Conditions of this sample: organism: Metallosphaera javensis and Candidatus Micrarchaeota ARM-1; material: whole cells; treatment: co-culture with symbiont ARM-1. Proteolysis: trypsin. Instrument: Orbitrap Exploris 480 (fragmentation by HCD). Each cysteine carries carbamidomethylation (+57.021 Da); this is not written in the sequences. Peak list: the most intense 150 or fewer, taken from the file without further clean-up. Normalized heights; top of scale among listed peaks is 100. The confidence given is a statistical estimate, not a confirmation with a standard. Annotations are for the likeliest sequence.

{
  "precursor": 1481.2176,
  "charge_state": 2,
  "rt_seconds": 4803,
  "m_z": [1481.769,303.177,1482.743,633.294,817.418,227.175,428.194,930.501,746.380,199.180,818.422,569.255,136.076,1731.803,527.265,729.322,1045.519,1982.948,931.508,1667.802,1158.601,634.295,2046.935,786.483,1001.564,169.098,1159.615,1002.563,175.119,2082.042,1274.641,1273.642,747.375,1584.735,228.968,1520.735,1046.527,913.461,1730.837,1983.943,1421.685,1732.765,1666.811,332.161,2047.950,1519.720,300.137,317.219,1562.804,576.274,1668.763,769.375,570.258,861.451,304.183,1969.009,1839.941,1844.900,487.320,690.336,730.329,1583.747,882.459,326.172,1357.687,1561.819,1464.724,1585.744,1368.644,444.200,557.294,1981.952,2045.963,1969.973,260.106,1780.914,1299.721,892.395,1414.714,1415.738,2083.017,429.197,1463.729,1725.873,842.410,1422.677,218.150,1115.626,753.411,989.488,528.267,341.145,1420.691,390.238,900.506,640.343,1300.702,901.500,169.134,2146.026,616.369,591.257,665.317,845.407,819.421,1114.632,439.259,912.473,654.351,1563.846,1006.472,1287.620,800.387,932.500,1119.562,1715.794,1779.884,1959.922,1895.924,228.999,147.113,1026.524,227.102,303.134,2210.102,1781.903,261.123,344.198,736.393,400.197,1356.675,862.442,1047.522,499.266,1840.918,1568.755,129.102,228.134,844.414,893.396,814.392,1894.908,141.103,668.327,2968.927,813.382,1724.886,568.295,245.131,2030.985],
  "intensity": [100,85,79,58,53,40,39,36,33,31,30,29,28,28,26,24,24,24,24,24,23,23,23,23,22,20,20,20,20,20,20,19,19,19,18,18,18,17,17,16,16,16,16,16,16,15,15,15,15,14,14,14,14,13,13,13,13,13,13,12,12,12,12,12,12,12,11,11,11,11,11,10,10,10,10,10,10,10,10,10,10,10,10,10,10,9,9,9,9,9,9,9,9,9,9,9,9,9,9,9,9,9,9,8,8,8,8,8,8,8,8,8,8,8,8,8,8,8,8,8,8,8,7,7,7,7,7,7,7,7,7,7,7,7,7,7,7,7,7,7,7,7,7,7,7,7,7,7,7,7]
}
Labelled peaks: 175.119 (y1); 303.177 (y2); 576.274 (y5); 633.294 (y6); 746.380 (y7); 930.501 (y9); 1045.519 (y10); 1158.601 (y11); 1273.642 (y12); 1420.691 (y13); 1583.747 (y14); 2045.963 (y18); 227.175 (b2); 390.238 (b3); 817.418 (b7); 400.197 (y3-H2O); 913.461 (y9-NH3); 1356.675 (y13-CH4SO); 1666.811 (y15-CH4SO); 1779.884 (y16-CH4SO); 1894.908 (y17-CH4SO); 1981.952 (y18-CH4SO); 199.180 (a2); 228.134 (int. LGG); 300.137 (int. PAM); 332.161 (int. YPA); 428.194 (int. PAMQ); 527.265 (int. PAMQV); 136.076 (imm(Y)); 304.183 (y2 isotope); 429.197 (int. PAMQ isotope); 528.267 (int. PAMQV isotope); 634.295 (y6 isotope); 818.422 (b7 isotope); 819.421 (b7 2nd isotope); 931.508 (y9 isotope); 1046.527 (y10 isotope); 1047.522 (y10 2nd isotope); 1274.641 (y12 isotope); 1667.802 (y15-CH4SO isotope); 1895.924 (y17-CH4SO isotope); 1982.948 (y18-CH4SO isotope); 1983.943 (y18-CH4SO 2nd isotope)
Top hit: LIYPAMQVSDIFYM[Oxidation]DLDIALGGTDQR
How sure: secure
Modified residues: oxidation on M14
Molecular formula: C132H205N31O42S2
Theoretical neutral mass: 2960.4300 Da
Mass error: -3.2 ppm
Share of listed intensity explained: 40%
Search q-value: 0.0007
Order not fixed by the main ion series: P4-Q7, S9-F12, I18-A19, G22-D24